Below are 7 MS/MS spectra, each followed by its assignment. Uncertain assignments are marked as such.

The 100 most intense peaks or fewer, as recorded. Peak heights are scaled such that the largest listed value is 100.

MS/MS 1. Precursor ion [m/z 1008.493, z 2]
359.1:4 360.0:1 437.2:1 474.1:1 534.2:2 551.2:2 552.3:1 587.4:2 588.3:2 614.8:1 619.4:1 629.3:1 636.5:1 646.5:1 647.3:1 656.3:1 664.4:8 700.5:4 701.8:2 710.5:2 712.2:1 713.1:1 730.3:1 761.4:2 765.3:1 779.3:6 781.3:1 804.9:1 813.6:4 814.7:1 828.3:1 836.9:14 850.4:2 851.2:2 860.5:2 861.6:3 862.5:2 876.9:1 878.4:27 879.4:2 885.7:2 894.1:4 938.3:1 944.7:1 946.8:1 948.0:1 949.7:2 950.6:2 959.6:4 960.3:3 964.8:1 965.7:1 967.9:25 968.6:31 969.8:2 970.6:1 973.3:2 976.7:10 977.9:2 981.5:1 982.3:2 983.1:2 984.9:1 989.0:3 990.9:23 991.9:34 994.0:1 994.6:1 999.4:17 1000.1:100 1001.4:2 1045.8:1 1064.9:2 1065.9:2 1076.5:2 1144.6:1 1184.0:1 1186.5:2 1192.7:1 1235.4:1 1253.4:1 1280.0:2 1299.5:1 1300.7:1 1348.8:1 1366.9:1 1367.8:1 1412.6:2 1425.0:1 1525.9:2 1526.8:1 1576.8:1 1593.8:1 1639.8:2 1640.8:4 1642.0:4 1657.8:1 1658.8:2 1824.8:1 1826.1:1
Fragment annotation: 359.1 is y3+, 587.4 is y5+, 700.5 is y6+, 813.6 is y7+, 950.6 is y8+, 836.9 is y15++, 894.1 is y16++, 1412.6 is b13-NH3+, 1525.9 is b14-NH3+, 1640.8 is b15-NH3+, 999.4 is precursor-H2O++, 360.0 is y3+ M+1, 814.7 is y7+ M+1, 1526.8 is b14-NH3+ M+1, 1642.0 is b15-NH3+ M+1
Possible sequences:
1. QTDM(ox)TGSSQNHLLLDALR [confident]
Calculated monoisotopic mass: 2014.9742 Da
Bond coverage: 7 of 17
Order taken from the database: Q1-T2, M4-N10, L14-D15, A16-R18

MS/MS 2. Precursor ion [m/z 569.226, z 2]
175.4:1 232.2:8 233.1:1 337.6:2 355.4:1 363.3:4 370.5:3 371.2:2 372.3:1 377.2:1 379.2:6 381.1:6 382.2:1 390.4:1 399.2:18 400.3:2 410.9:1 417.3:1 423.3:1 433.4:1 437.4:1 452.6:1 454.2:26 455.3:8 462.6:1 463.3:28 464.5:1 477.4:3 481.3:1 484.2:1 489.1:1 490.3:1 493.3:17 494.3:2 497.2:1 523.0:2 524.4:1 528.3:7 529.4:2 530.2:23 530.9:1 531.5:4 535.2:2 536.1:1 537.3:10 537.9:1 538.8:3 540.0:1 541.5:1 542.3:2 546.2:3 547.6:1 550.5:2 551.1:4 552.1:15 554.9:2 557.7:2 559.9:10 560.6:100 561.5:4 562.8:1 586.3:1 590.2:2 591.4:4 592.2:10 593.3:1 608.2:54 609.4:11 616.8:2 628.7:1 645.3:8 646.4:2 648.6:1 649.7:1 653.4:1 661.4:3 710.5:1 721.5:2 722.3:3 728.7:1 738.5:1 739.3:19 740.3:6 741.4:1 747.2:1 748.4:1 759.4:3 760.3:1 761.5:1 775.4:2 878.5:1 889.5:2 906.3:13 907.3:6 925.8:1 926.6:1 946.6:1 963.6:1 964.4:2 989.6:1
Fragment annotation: 232.2 is y2+, 379.2 is y3+, 493.3 is y4+, 608.2 is y5+, 739.3 is y6+, 463.3 is y7++, 399.2 is b3+, 530.2 is b4+, 645.3 is b5+, 759.4 is b6+, 906.3 is b7+, 722.3 is y6-NH3+, 454.2 is y7-H2O++, 381.1 is b3-H2O+, 560.6 is precursor-H2O++, 400.3 is b3+ M+1, 494.3 is y4+ M+1, 609.4 is y5+ M+1, 646.4 is b5+ M+1, 740.3 is y6+ M+1, 760.3 is b6+ M+1
Possible sequences:
1. (pyro)-QTWMDNM(ox)GR [fairly confident]
Calculated monoisotopic mass: 1136.4379 Da
Bond coverage: 6 of 8
Order taken from the database: Q1-T2, G8-R9

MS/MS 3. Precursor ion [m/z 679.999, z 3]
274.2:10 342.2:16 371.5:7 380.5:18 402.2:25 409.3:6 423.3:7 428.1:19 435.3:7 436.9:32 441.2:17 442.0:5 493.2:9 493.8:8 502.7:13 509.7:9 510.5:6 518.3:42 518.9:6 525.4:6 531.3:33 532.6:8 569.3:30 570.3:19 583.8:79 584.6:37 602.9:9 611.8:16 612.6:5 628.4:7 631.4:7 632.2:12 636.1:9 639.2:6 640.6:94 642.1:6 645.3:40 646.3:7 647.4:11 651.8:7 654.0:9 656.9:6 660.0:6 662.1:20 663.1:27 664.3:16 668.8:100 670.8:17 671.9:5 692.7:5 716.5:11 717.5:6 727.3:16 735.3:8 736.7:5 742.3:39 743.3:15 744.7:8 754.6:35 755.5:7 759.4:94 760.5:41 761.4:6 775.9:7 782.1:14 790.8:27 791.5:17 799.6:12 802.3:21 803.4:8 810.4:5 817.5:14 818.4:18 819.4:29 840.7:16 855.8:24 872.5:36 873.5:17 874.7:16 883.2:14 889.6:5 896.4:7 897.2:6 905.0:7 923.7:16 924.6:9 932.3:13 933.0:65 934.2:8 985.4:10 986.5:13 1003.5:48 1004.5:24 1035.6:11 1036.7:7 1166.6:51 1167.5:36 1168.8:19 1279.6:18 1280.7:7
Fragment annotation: 274.2 is y2+, 518.3 is y4+, 1035.6 is y8+, 1166.6 is y9+, 583.8 is y9++, 872.5 is b9+, 436.9 is b9++, 1003.5 is b10+, 818.4 is b15++, 883.2 is b16++, 628.4 is y5-H2O+, 889.6 is y7-NH3+, 742.3 is b8-NH3+, 985.4 is b10-H2O+, 923.7 is b17-H2O++, 380.5 is y6++ or b8++, 640.6 is y10++ or b12++, 759.4 is y6+ or b8+, 1279.6 is b12+ or y10+, 743.3 is b8-NH3+ M+1, 873.5 is b9+ M+1, 1004.5 is b10+ M+1, 1036.7 is y8+ M+1, 1167.5 is y9+ M+1
Possible sequences:
1. AAAEAANC(cam)IMEM(ox)LKDEVR [fairly confident]
Calculated monoisotopic mass: 2036.9329 Da
Bond coverage: 5 of 17
Order taken from the database: A1-I9, E11-K14, V17-R18

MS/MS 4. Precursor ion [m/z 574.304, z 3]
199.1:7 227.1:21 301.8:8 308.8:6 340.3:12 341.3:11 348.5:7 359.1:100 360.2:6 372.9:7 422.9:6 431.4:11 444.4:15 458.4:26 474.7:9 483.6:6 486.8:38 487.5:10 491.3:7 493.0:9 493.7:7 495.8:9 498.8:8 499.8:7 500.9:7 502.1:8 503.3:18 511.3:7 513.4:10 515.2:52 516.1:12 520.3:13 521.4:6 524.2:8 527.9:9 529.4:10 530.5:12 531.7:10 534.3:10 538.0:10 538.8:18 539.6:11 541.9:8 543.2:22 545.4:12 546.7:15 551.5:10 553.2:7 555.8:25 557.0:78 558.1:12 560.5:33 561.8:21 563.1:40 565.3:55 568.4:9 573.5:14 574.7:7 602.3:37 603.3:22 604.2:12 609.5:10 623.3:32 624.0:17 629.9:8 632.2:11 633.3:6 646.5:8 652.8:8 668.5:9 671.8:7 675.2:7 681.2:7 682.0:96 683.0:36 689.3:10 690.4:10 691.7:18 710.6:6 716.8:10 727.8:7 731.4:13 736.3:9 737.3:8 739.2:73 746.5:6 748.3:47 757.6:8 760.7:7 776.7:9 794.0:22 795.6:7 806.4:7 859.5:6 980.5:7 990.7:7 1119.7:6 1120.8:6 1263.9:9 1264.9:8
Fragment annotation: 359.1 is y3+, 515.2 is y5+, 602.3 is y6+, 301.8 is y6++, 748.3 is y14++, 227.1 is b2+, 340.3 is b3+, 503.3 is b4+, 1119.7 is b10+, 560.5 is b10++, 632.2 is b12++, 682.0 is b13++, 551.5 is b10-H2O++, 623.3 is b12-H2O++, 199.1 is a2+, 568.4 is precursor-H2O+++, 360.2 is y3+ M+1, 516.1 is y5+ M+1
Possible sequences:
1. LLIYSTSNLNSGVPSR [confident]
Calculated monoisotopic mass: 1719.9155 Da
Bond coverage: 7 of 15
Order taken from the database: S5-N10, P14-R16

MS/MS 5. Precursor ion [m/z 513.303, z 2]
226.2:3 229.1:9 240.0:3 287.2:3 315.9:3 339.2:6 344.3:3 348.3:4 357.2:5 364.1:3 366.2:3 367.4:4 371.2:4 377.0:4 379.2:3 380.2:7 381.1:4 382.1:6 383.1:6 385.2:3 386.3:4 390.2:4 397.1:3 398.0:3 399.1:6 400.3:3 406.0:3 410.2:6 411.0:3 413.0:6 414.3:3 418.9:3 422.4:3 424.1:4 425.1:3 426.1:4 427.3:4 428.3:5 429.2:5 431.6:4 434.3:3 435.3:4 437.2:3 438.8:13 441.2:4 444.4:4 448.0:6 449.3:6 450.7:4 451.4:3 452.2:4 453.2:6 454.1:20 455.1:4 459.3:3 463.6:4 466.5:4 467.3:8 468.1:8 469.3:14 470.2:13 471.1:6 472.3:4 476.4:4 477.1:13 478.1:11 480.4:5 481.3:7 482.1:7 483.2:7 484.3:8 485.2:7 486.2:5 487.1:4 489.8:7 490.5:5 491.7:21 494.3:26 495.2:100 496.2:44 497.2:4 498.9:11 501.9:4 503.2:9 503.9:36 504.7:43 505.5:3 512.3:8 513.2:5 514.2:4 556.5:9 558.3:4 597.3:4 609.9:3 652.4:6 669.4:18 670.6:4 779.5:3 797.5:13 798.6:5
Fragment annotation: nothing assigned
Possible sequences: not identified

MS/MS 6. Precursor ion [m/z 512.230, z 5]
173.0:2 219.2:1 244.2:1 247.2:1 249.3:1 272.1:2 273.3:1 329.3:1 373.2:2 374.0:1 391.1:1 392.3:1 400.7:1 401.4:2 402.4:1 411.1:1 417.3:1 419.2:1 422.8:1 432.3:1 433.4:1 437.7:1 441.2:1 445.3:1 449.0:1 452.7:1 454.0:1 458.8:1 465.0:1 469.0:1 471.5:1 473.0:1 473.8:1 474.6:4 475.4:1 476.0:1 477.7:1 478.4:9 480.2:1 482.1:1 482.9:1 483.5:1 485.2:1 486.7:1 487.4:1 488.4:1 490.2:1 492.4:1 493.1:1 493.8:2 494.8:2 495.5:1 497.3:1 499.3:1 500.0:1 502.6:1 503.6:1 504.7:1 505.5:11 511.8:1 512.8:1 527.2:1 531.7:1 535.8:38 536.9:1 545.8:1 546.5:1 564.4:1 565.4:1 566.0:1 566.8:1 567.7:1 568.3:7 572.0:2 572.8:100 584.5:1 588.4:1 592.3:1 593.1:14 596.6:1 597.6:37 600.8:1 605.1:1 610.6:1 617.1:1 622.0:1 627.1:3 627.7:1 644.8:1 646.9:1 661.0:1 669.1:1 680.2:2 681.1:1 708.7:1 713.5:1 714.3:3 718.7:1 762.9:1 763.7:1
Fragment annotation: nothing assigned
Possible sequences: not identified

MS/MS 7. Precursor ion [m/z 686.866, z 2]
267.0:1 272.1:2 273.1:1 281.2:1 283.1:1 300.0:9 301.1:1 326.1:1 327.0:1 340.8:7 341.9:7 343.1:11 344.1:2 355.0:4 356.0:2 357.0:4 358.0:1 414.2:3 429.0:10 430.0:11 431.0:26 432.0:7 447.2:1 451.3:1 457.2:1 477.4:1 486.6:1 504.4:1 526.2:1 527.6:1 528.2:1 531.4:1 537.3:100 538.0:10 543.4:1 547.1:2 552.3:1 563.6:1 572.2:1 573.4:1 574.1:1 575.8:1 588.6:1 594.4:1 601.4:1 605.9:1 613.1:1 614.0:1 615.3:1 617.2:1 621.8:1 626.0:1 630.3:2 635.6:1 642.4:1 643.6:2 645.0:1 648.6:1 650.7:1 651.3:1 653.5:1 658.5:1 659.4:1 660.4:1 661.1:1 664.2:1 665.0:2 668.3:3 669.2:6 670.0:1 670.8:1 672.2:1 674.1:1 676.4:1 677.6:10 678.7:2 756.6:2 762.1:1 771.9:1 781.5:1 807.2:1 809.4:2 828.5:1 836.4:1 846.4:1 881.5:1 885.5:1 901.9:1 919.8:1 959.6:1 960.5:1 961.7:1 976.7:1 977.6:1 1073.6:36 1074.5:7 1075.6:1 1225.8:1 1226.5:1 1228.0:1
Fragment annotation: 414.2 is y4+, 756.6 is y7+, 1073.6 is y10+, 537.3 is y10++, 300.0 is b2+, 677.6 is precursor-H2O++, 1074.5 is y10+ M+1
Possible sequences:
1. IWPGYNDLPAVK [confident]
Calculated monoisotopic mass: 1371.7187 Da
Bond coverage: 3 of 11
Order taken from the database: I1-W2, P3-Y5, N6-L8, P9-K12

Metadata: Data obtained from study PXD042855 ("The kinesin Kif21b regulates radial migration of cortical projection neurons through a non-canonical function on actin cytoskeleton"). In terms of species, the sample is from Mus musculus. Enzymatic digestion was performed using trypsin. Setup: Orbitrap Exploris 480, CID. Fragments were measured at unit resolution, so match them within 0.5 m/z.